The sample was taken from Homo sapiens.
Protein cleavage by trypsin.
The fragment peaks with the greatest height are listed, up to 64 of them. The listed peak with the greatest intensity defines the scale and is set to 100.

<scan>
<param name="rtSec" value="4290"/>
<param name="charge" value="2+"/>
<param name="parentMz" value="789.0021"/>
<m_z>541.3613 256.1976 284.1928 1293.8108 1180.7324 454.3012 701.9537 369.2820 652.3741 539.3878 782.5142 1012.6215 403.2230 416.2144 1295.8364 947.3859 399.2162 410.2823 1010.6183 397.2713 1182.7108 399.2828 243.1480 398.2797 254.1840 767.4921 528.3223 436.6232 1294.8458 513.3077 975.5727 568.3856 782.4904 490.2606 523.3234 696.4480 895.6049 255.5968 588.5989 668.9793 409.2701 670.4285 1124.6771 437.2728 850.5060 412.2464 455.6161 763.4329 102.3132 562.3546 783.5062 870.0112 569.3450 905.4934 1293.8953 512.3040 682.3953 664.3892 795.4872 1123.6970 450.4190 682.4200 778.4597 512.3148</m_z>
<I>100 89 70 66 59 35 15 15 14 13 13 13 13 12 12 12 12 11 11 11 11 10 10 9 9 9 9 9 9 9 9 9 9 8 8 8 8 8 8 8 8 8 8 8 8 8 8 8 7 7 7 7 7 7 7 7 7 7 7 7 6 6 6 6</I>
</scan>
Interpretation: (cam)-LLLGIDILQPAIIK, probability 0.65; else something else, probability 0.35
Fragment annotation: [(541.36, "y5"), (256.20, "a2"), (284.19, "b2"), (1293.81, "y12"), (1180.73, "y11"), (454.30, "b4"), (369.28, "a3"), (782.51, "y7"), (1010.62, "y9"), (895.60, "y8"), (562.35, "y10++"), (795.49, "b7"), (1123.70, "y10"), (682.42, "b6")]